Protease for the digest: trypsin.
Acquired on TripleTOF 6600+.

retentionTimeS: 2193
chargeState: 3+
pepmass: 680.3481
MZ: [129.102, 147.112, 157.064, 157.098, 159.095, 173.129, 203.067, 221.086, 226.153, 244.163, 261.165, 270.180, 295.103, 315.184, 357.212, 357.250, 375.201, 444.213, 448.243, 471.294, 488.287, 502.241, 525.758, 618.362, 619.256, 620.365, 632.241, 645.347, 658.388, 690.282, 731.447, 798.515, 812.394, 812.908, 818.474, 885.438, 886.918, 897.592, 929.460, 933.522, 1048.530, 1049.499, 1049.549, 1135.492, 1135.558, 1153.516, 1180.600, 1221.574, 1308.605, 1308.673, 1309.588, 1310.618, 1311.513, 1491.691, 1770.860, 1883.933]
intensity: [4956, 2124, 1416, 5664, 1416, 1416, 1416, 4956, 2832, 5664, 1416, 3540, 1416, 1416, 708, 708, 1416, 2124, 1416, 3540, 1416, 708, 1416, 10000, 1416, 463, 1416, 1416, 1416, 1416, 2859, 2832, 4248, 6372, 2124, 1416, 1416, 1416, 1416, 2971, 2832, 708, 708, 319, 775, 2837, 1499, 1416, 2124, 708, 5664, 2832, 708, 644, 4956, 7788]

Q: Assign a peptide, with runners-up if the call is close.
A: GVLFWKEMDDSIFNLPK
Conf.: 0.99

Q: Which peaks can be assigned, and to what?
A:
mz,ion
147.11,y1
244.16,y2
357.25,y3
471.29,y4
618.36,y5
731.45,y6
818.47,y7
933.52,y8
1048.53,y9
885.44,y14²⁺
157.10,b2
270.18,b3
1221.57,b10
1308.61,b11
357.21,b6-H2O²⁺
129.10,a2
203.07,int DS
315.18,int WK
375.20,int IFN
488.29,int IFNL
159.10,Imm-W